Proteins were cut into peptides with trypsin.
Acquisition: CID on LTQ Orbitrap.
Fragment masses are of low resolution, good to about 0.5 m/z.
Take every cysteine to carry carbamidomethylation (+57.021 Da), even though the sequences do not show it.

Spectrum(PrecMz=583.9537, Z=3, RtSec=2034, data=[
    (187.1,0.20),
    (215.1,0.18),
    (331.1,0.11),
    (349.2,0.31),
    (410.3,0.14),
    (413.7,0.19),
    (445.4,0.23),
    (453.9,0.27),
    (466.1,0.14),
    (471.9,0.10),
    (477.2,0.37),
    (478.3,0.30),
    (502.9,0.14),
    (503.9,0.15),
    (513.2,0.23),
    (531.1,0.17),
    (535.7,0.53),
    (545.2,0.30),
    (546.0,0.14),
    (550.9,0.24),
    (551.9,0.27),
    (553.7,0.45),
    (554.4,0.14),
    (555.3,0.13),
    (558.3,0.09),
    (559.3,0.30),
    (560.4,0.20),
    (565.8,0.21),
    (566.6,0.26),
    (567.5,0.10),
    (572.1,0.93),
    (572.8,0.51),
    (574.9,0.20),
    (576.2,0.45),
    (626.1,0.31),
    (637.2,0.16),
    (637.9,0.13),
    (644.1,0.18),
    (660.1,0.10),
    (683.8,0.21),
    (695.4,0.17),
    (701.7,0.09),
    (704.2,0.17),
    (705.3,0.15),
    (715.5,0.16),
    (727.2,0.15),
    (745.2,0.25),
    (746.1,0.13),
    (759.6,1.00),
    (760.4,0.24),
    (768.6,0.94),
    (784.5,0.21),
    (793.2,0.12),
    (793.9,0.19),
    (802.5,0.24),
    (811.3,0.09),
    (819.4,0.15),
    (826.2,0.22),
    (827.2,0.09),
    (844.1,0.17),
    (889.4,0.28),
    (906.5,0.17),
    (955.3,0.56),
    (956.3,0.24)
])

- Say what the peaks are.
  349.2 → y3 +TTK
477.2 → y4 +Q
576.2 → y5 +V
819.4 → y7 +NE
410.3 → y7++
906.5 → y8 +S
453.9 → y8++
553.7 → y10++ +TV
768.6 → y14++
215.1 → b2 +DV
545.2 → b5 +QDS
745.2 → b7 +VT
466.1 → b9++ +VS
637.2 → b12++ +NEV
802.5 → b15++ +QTT
331.1 → y3-H2O
558.3 → y5-H2O
889.4 → y8-NH3
727.2 → b7-H2O
187.1 → a2
746.1 → b7 13C

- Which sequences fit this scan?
  DVQDSVTVSNEVQTTK
Estimated confidence: 0.99
Lower-ranked matches: nothing close